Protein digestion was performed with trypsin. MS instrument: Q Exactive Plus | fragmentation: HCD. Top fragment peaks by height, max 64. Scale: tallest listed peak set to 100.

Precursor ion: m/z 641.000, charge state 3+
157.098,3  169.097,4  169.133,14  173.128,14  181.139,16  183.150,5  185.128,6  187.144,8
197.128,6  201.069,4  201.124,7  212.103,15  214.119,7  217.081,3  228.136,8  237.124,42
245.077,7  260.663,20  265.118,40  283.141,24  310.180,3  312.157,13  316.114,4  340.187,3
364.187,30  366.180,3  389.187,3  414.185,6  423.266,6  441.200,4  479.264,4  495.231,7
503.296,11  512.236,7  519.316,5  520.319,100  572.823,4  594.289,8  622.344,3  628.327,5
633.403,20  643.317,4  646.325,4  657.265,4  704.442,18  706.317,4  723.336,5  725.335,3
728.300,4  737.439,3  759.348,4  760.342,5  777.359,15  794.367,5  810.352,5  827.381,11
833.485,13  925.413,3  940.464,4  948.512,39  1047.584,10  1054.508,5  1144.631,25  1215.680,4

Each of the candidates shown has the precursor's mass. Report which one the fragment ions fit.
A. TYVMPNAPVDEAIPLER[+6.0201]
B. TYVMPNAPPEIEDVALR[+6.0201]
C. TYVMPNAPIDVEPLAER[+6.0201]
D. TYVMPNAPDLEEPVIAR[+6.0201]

A fits best. Totals of matched b and y ions: 18 for A, 10 for B, 11 for C and 10 for D.

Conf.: 0.99
Peaks accounted for: int. AP 169.10; int. PV-28 169.13; y1 181.14; int. AI 185.13; int. PV 197.13; int. PN 212.10; int. DE-28 217.08; a2 237.12; int. DE 245.08; y4^2+ 260.66; b2 265.12; int. PNA 283.14; y2 310.18; int. PVD 312.16; int. DEA 316.11; int. PLE 340.19; b3 364.19; int. MPNA 414.19; y3 423.27; int. PVDE 441.20; int. PNAPV 479.26; b4 495.23; y4-17 503.30; int. PVDEA 512.24; y4 520.32; y10^2+ 572.82; int. PNAPVD 594.29; y5 633.40; y6 704.44; b6 706.32; b7-18 759.35; b7-17 760.34; b7 777.36; y7 833.49; y8 948.51; y9 1047.58; y10 1144.63; y11 1215.68